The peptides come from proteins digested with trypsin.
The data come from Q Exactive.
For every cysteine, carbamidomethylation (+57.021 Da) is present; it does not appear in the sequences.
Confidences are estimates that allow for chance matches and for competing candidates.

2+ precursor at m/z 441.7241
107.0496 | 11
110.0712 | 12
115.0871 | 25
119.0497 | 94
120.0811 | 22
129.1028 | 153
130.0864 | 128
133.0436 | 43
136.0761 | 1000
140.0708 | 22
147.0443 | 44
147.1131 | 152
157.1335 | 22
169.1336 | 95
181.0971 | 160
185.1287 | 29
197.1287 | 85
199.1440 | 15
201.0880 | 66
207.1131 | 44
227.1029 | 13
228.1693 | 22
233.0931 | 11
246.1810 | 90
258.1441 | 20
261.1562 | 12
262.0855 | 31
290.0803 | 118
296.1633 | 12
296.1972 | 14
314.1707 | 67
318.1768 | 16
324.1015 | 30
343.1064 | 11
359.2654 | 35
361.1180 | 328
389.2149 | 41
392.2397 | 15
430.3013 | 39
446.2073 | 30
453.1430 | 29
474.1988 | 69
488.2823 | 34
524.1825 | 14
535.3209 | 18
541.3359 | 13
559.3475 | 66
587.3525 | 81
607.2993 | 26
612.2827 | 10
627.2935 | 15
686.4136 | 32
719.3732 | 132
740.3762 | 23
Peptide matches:
1) YCEALVK - 0.99
PTMs: only the fixed ones; Mass error: +2.2 ppm; Bond coverage: 6 of 6; Protein: (R)-2-hydroxyglutaryl-CoA dehydratase subunit beta (TPE_0431, S5ZK33); Position in protein: 308-314; Observed mass: 881.434 Da; Order not fixed by the main ion series: none
What each peak is: 129.1028 y1-H2O | 130.0864 y1-NH3 | 133.0436 imm C(cam) | 136.0761 imm Y | 147.1131 y1 | 157.1335 internal-AL-CO | 185.1287 internal-AL | 201.0880 internal-EA | 228.1693 y2-H2O | 246.1810 y2 | 262.0855 internal-CE-CO | 290.0803 internal-CE | 296.1633 internal-EAL-H2O | 314.1707 internal-EAL | 324.1015 b2 | 343.1064 internal-CEA-H2O | 359.2654 y3 | 361.1180 internal-CEA | 430.3013 y4 | 453.1430 b3 | 474.1988 internal-CEAL | 524.1825 b4 | 541.3359 y5-H2O | 559.3475 y5 | 719.3732 y6
Likely interfering peptide: VPVVVAGNK [z=2] - 197.1287 b2 | 261.1562 y2 | 296.1972 b3 | 318.1768 y3 | 389.2149 y4 | 488.2823 y5 | 587.3525 y6